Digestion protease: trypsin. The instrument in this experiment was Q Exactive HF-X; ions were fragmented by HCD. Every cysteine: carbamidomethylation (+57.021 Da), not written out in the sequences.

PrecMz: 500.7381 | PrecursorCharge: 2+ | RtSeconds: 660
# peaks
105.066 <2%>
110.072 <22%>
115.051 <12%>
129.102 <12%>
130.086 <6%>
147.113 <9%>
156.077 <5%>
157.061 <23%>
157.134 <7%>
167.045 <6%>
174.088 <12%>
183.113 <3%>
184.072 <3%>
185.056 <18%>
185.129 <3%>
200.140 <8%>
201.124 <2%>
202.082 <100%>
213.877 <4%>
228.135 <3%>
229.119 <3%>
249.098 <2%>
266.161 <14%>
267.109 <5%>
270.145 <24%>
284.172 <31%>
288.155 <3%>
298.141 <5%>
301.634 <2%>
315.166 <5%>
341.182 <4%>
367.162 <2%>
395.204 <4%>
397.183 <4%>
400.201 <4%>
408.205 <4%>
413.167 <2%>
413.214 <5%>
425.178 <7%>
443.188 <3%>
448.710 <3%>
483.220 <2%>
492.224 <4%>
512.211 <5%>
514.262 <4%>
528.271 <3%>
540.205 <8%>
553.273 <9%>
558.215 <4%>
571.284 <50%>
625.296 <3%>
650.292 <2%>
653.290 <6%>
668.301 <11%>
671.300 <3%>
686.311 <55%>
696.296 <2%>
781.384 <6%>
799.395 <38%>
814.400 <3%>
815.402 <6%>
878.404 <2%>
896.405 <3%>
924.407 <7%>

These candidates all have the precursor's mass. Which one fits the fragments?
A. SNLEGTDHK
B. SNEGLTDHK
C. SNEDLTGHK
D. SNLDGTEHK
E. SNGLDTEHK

Best fit: D
Totals of matched b and y ions: 7 for A, 5 for B, 5 for C, 10 for D and 7 for E.

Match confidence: high
Interpreted peaks:
- y1, 147.11
- y2, 284.17
- y3, 413.21
- y4, 514.26
- y5, 571.28
- y6, 686.31
- y7, 799.40
- y7^2, 400.20
- b2, 202.08
- b3, 315.17
- y1-H2O, 129.10
- y1-NH3, 130.09
- y2-H2O, 266.16
- y3-H2O, 395.20
- y5-H2O, 553.27
- y6-H2O, 668.30
- y7-H2O, 781.38
- y8-NH3, 896.41
- y8-NH3^2, 448.71
- b2-H2O, 184.07
- b2-NH3, 185.06
- b3-NH3, 298.14
- b4-NH3, 413.17
- a2, 174.09
- p-NH3^2, 492.22
- internal NL-CO, 200.14
- internal LD-CO, 201.12
- internal NL, 228.14
- internal LD, 229.12
- internal EH-H2O, 249.10
- internal EH, 267.11
- internal GTEH, 425.18
- imm H, 110.07